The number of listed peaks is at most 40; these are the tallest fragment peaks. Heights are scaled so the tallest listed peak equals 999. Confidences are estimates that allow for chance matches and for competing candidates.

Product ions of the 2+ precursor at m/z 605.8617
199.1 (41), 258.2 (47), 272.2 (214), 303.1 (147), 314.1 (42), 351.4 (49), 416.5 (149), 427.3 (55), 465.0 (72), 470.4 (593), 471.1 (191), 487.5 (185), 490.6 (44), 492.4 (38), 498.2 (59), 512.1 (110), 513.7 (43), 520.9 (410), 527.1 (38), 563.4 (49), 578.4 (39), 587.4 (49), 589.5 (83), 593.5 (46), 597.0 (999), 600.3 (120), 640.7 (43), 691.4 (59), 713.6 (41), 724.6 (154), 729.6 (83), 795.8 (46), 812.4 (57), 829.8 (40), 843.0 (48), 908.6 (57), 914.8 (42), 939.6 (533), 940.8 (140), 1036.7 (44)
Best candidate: GLTPLELALQR (prob. 0.99)
PTMs: none
Formula: C54H95N15O16
Monoisotopic mass: 1209.7081 Da
Share of listed intensity explained: 76%
Bond coverage: 8 of 10
Taxon: Homo sapiens
Precursor neutral mass: 1209.709 Da
Residues the ladder does not order: G1-L2, P4-L5
Labelled peaks: {"303.1": "y2", "416.5": "y3", "487.5": "y4", "600.3": "y5", "729.6": "y6", "939.6": "y8", "470.4": "y8++", "520.9": "y9++", "272.2": "b3", "724.6": "b7", "908.6": "b9", "1036.7": "b10", "512.1": "y9-H2O++", "351.4": "b4-H2O", "593.5": "b6-H2O", "597.0": "p-H2O++", "940.8": "y8 iso1"}

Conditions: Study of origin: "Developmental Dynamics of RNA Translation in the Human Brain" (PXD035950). organism=Homo sapiens. Conditions of this sample: material: cerebral cortex; time: prenatal. Proteins were digested with trypsin. How were the spectra acquired? On LTQ Orbitrap Velos, using CID. Fragment tolerance: 0.5 m/z.